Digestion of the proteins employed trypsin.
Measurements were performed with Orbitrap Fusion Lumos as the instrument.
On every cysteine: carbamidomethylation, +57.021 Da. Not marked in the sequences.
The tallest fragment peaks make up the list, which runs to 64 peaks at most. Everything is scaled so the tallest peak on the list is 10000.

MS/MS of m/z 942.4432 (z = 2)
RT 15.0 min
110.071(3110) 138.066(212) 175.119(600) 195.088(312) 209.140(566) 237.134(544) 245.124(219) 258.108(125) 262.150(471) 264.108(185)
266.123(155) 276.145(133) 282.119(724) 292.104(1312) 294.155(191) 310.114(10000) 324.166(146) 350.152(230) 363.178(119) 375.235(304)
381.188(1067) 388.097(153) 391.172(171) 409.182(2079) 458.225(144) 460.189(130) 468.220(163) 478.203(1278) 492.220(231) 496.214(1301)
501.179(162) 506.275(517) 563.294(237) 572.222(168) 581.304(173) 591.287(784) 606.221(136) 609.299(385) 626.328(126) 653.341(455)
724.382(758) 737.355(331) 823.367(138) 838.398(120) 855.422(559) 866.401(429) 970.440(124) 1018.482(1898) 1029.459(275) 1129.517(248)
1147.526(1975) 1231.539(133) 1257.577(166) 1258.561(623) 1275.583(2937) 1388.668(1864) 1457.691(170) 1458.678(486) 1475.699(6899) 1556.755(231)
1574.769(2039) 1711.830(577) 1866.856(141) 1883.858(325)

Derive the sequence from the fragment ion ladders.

The neutral mass of the precursor (m/z 942.4432, 2+) is 1882.872 Da.

From the C-terminus, the y series, with water plus one proton (19.018) as its origin:
y1 175.119: +156.101 = R
y2 262.150: +87.031 = S
y3 375.235: +113.085 = L/I
y4 506.275: +131.040 = M
y5 653.341: +147.066 = F
y6 724.382: +71.041 = A
y7 855.422: +131.040 = M
y8 1018.482: +163.060 = Y
y9 1147.526: +129.044 = E
y10 1275.583: +128.057 = Q
y11 1388.668: +113.085 = L/I
y12 1475.699: +87.031 = S
y13 1574.769: +99.070 = V
y14 1711.830: +137.061 = H
Step from the final y ion to the whole peptide (MH+): 172.05 = a gap, perhaps D + G

The b-ion series, read from the N-terminus, with a start of 1.007 (one proton):
b? 310.114: +309.107 = a gap, left open
b? 409.182: +99.068 = V
b? 496.214: +87.032 = S
b? 609.299: +113.085 = L/I
b? 737.355: +128.056 = Q
b? 866.401: +129.046 = E
b? 1029.459: +163.058 = Y
b? 1231.539: +202.080 = a gap, perhaps A + M, or T + T

The steps fix [gap 172.05]HVSLQEYMAFMLSR, where a mass stands for residues that they leave open. Leu and Ile weigh the same, so both are written L.

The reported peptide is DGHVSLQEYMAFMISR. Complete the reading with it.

The gap of 172.05 is DG, calculated 172.048.
Calculated mass 1882.871 Da; observed 1882.872 Da.

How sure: 99%
Identified fragments:
imm(H)	110.071
y1	175.119
int. GH	195.088
int. HV-CO	209.140
int. HV	237.134
y2-NH3	245.124
int. QE	258.108
y2	262.150
a3	282.119
b3-H2O	292.104
int. GHV	294.155
b3	310.114
int. HVS	324.166
int. MAF	350.152
y3	375.235
a4	381.188
b4-H2O	391.172
b4	409.182
int. SLQE	458.225
a5	468.220
b5-H2O	478.203
b5	496.214
y4	506.275
a6	581.304
b6-H2O	591.287
b6	609.299
y5	653.341
y6	724.382
b7	737.355
y7-NH3	838.398
y7	855.422
b8	866.401
y8	1018.482
b9	1029.459
y9-H2O	1129.517
y9	1147.526
b11	1231.539
y10-H2O	1257.577
y10-NH3	1258.561
y10	1275.583
y11	1388.668
y12-H2O	1457.691
y12-NH3	1458.678
y12	1475.699
y13-H2O	1556.755
y13	1574.769
y14	1711.830